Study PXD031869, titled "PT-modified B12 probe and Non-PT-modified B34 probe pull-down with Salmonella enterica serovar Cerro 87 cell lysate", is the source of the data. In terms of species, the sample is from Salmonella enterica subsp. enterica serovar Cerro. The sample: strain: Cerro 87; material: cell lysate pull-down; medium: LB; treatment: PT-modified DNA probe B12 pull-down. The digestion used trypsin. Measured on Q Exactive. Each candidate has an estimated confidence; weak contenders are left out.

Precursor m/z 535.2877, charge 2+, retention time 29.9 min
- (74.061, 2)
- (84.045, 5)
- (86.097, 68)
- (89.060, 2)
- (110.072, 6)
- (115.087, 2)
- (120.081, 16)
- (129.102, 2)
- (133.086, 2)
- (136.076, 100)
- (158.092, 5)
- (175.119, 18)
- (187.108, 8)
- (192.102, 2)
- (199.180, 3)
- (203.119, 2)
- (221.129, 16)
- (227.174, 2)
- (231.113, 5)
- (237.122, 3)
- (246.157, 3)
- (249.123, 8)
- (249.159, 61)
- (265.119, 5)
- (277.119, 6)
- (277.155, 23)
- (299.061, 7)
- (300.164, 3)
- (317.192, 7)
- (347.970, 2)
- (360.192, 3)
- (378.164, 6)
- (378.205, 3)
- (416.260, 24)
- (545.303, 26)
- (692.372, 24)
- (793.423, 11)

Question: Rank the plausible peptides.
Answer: LYTFEVAAR
Probability correct: 99%

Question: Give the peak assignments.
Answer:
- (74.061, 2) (immonium T)
- (84.045, 5) (immonium E-H2O)
- (86.097, 68) (immonium L/I)
- (89.060, 2) (?)
- (110.072, 6) (?)
- (115.087, 2) (?)
- (120.081, 16) (immonium F)
- (129.102, 2) (?)
- (133.086, 2) (?)
- (136.076, 100) (immonium Y)
- (158.092, 5) (y1-NH3)
- (175.119, 18) (y1)
- (187.108, 8) (?)
- (192.102, 2) (?)
- (199.180, 3) (?)
- (203.119, 2) (?)
- (221.129, 16) (int TF-CO)
- (227.174, 2) (?)
- (231.113, 5) (int TF-H2O)
- (237.122, 3) (int YT-CO)
- (246.157, 3) (y2)
- (249.123, 8) (int TF)
- (249.159, 61) (a2)
- (265.119, 5) (int YT)
- (277.119, 6) (int FE)
- (277.155, 23) (b2)
- (299.061, 7) (?)
- (300.164, 3) (y3-NH3)
- (317.192, 7) (y3)
- (347.970, 2) (?)
- (360.192, 3) (b3-H2O)
- (378.164, 6) (int TFE)
- (378.205, 3) (b3)
- (416.260, 24) (y4)
- (545.303, 26) (y5)
- (692.372, 24) (y6)
- (793.423, 11) (y7)

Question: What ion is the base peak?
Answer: The ion at m/z 136.076 is immonium Y, corresponding to the immonium ion of tyrosine.

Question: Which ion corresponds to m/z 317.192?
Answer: The signal at m/z 317.192 is annotated y3: the last 3 residues (AAR), charge 1+.

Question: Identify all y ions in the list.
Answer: y1, y2, y3, y4, y5, y6 and y7.